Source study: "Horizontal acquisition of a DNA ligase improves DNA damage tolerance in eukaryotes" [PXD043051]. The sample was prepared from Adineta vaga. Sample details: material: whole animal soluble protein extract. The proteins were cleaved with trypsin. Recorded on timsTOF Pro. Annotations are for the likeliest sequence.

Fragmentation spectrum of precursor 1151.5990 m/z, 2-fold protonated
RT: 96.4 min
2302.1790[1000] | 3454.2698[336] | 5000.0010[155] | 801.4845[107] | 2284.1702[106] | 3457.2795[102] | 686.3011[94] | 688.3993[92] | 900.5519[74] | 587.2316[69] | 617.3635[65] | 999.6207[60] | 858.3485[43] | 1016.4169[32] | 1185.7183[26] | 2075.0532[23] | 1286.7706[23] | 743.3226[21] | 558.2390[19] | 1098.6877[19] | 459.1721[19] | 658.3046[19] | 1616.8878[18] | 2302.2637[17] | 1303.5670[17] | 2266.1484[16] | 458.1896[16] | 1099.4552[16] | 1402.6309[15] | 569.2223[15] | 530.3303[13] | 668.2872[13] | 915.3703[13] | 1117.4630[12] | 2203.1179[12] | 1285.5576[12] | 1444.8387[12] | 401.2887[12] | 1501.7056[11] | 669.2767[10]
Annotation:
mz,ion
401.2887,y3 +LLR
530.3303,y4 +E
617.3635,y5 +S
688.3993,y6 +A
801.4845,y7 +L
900.5519,y8 +V
999.6207,y9 +V
1098.6877,y10 +V
1185.7183,y11 +S
1286.7706,y12 +T
1444.8387,y14 +GT
1616.8878,y16 +GD
2075.0532,y20
2203.1179,y21 +Q
458.1896,b4
587.2316,b5 +E
686.3011,b6 +V
743.3226,b7 +G
858.3485,b8 +D
915.3703,b9 +G
1016.4169,b10 +T
1117.4630,b11 +T
1303.5670,b13 +SV
1402.6309,b14 +V
1501.7056,b15 +V
569.2223,b5-H2O
668.2872,b6-H2O
669.2767,b6-NH3
1099.4552,b11-H2O
1285.5576,b13-H2O
658.3046,a6
2302.1790,precursor
459.1721,internal-DDEV
Putative peptide: VQDDEVGDGTTSVVVLASELLR
Est. probability: 99%
Lower-ranked matches: none
Molecular formula: C97H164N26O38; Mass error: +5.8 ppm; Matched intensity: 73%; Cleavages seen: 18 of 21; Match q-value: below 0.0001; Measured neutral mass: 2301.183 Da